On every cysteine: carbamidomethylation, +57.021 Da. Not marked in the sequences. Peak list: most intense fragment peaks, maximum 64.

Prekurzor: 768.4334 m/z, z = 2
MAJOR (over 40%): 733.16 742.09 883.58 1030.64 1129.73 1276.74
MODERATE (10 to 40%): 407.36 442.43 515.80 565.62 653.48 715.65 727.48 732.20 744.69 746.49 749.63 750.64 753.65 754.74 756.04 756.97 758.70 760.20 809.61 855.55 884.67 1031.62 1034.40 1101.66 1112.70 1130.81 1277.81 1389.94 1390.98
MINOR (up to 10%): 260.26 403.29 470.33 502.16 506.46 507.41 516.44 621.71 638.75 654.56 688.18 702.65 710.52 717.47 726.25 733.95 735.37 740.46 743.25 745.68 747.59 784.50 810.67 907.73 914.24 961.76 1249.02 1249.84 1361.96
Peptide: RIAEQEGVFVFLK (secure)
Modified residues: none
Elemental formula: C72H114N18O19
Monoisotopic mass: 1534.8508 Da
Intensity explained: 50%
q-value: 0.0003
From protein: Monothiol bacilliredoxin BrxC (brxC, P39914)
Location: 14-26
Taxon: Bacillus subtilis
Residues whose order the peaks leave open: R1-E4, Q5-E6
Annotated peaks: 260.26 y2 | 407.36 y3 | 506.46 y4 | 653.48 y5 | 809.61 y7 | 470.33 b4 | 727.48 b6 | 784.50 b7 | 883.58 b8 | 1030.64 b9 | 1129.73 b10 | 565.62 b10(2+) | 1276.74 b11 | 1389.94 b12 | 710.52 b6-17 | 1112.70 b10-17 | 855.55 a8 | 1101.66 a10 | 442.43 a4 or b8(2+) | 654.56 y5 M+1 | 884.67 b8 M+1 | 1031.62 b9 M+1 | 1130.81 b10 M+1 | 1277.81 b11 M+1 | 1390.98 b12 M+1

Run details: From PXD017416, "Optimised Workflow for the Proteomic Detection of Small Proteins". Species sampled: Bacillus subtilis subsp. subtilis str. 168. Sample conditions: strain: 168 trp+; material: cells (intracellular proteins); extract: Lys-C digest; method: LTQ Orbitrap Elite, CID. Frag. method: CID. Fragment m/z values are accurate only to about 0.5.